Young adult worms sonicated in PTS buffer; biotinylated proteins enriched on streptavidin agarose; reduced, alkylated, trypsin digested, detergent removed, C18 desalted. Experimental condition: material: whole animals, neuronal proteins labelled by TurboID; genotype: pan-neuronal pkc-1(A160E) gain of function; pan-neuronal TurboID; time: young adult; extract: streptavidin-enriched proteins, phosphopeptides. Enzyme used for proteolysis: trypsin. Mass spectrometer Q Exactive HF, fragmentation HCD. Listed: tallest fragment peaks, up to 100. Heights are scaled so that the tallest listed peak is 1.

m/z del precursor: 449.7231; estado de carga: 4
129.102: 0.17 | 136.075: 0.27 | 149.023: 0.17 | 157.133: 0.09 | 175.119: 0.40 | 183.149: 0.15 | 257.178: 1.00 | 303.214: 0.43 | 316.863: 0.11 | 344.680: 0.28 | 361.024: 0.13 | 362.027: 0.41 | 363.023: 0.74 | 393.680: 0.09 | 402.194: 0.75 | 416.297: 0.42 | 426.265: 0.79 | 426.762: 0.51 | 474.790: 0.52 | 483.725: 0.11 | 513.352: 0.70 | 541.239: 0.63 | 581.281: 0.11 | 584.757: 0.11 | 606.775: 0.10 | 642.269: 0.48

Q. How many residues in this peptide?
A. It has 14 residues.

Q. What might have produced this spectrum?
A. RRPYDDYDSDPIKR - confident, 99%

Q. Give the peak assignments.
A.
136.075  imm. Y
175.119  y1
257.178  y4++
303.214  y2
344.680  b5++
393.680  b6-NH3++
402.194  b6++
416.297  y3
483.725  b7++
513.352  y4
541.239  b8++
584.757  b9++
642.269  b10++

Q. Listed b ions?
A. b5, b6, b7, b8, b9 and b10.